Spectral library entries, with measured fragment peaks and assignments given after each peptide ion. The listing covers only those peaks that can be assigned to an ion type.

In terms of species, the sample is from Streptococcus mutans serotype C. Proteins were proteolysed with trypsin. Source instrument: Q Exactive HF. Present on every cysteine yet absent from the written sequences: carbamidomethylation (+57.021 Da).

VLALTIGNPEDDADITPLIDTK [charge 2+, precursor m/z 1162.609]
#1 [1713.818,27%] = y16
#2 [1542.761,57%] = y14
#3 [1316.645,12%] = y12
#4 [1201.619,13%] = y11
#5 [1086.605,6%] = y10
#6 [1015.550,6%] = y9
#7 [900.535,17%] = y8
#8 [787.453,39%] = y7
#9 [771.874,4%] = y14²⁺
#10 [686.407,100%] = y6
#11 [668.408,4%] = y6-H2O
#12 [643.217,14%] = PEDDAD internal
#13 [593.401,6%] = b6-H2O
#14 [540.298,6%] = PLIDT internal
#15 [498.326,10%] = b5
#16 [480.315,33%] = b5-H2O
#17 [476.271,6%] = y4
#18 [457.154,6%] = PEDD internal
#19 [439.253,14%] = PLID internal
#20 [399.260,5%] = LALT internal
#21 [385.242,4%] = LTIG internal
#22 [363.186,26%] = y3
#23 [298.212,5%] = LAL internal
#24 [286.176,5%] = ALT internal
#25 [284.195,40%] = b3
#26 [268.165,11%] = ALT-H2O internal
#27 [248.159,20%] = y2
#28 [215.138,11%] = LT internal
#29 [213.159,35%] = b2
#30 [211.144,6%] = PL internal
#31 [197.128,4%] = LT-H2O internal
#32 [187.143,3%] = LT-CO internal
#33 [185.164,20%] = a2
#34 [185.128,7%] = LA internal
#35 [183.149,4%] = PL-CO internal
ID confidence: 90%

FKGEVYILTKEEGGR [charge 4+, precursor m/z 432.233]
#1 [776.383,29%] = y7
#2 [724.364,14%] = b6
#3 [675.338,41%] = y6
#4 [561.299,23%] = b5
#5 [547.247,74%] = y5
#6 [445.241,11%] = y8²⁺
#7 [418.203,25%] = y4
#8 [389.207,13%] = y10³⁺
#9 [388.697,12%] = y7²⁺
#10 [338.173,28%] = y6²⁺
#11 [289.161,12%] = y3
#12 [175.118,12%] = y1
#13 [136.076,100%] = immonium Y
#14 [120.080,45%] = immonium F
ID confidence: 99%

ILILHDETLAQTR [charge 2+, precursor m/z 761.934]
#1 [1183.600,54%] = y10
#2 [1070.511,87%] = y9
#3 [933.466,79%] = y8
#4 [818.426,37%] = y7
#5 [592.308,14%] = y10²⁺
#6 [535.763,47%] = y9²⁺
#7 [340.258,30%] = b3
#8 [251.149,12%] = LH internal
#9 [227.175,100%] = b2
#10 [199.180,46%] = a2
#11 [175.118,10%] = y1
#12 [110.071,26%] = immonium H
ID confidence: 99%

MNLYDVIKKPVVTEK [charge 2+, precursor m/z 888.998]
#1 [1255.758,19%] = y11
#2 [1140.723,19%] = y10
#3 [928.575,25%] = y8
#4 [807.429,50%] = b14-NH3²⁺
#5 [800.484,42%] = y7
#6 [672.390,58%] = y6
#7 [377.203,20%] = y3
#8 [359.174,56%] = b3
#9 [246.089,100%] = b2
#10 [129.102,20%] = y1-H2O
ID confidence: 99%

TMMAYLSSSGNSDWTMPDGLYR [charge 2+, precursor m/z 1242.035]
#1 [1885.814,20%] = y17
#2 [1772.760,55%] = y16
#3 [1685.726,42%] = y15
#4 [1598.672,26%] = y14
#5 [1511.652,33%] = y13
#6 [1340.583,16%] = y11
#7 [1138.531,45%] = y9
#8 [952.445,27%] = y8
#9 [851.409,39%] = y7
#10 [720.364,100%] = y6
#11 [623.317,6%] = y5
#12 [508.287,94%] = y4
#13 [435.173,18%] = b4
#14 [417.162,6%] = b4-H2O
#15 [366.146,5%] = MAY internal
#16 [364.135,17%] = b3
#17 [338.182,20%] = y2
#18 [233.094,35%] = b2
#19 [205.100,9%] = a2
#20 [175.119,18%] = y1
ID confidence: 99%